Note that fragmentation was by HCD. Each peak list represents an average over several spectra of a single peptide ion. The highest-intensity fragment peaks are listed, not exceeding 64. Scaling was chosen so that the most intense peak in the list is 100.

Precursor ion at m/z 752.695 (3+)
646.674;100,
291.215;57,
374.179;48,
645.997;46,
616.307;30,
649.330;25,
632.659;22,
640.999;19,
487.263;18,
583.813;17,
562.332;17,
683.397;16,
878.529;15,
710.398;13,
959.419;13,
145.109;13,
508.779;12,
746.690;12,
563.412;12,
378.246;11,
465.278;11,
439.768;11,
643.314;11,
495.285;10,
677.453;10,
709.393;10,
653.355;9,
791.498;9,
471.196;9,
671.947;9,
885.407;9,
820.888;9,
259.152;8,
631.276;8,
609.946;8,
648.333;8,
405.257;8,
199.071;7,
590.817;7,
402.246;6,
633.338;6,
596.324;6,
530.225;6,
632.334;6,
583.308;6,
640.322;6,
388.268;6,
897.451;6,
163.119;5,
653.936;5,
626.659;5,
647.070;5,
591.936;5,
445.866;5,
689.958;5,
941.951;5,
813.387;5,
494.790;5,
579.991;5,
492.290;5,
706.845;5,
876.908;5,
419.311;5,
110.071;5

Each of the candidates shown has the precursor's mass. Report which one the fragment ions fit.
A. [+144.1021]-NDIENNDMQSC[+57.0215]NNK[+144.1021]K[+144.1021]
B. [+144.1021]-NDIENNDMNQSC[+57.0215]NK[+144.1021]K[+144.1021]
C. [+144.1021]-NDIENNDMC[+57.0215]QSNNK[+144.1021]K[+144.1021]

[+144.1021]-NDIENNDMC[+57.0215]QSNNK[+144.1021]K[+144.1021], candidate C. A count of matched b and y ions gives 15 for A, 14 for B and 17 for C.

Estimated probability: 0.99
Ions assigned:
* 291.215 = y1 +K[+144.1021]
* 563.412 = y2 +K[+144.1021]
* 677.453 = y3 +N
* 791.498 = y4 +N
* 878.529 = y5 +S
* 439.768 = y5^2+
* 583.813 = y7^2+ +C[+57.0215]Q
* 649.330 = y8^2+ +M
* 706.845 = y9^2+ +D
* 820.888 = y11^2+ +NN
* 885.407 = y12^2+ +E
* 941.951 = y13^2+ +I
* 259.152 = b1 +[+144.1021]-N
* 374.179 = b2 +D
* 487.263 = b3 +I
* 616.307 = b4 +E
* 959.419 = b7 +NND
* 494.790 = y6-H2O^2+
* 495.285 = y6-NH3^2+
* 640.322 = y8-H2O^2+
* 746.690 = precursor-H2O^3+
* 145.109 = tag ion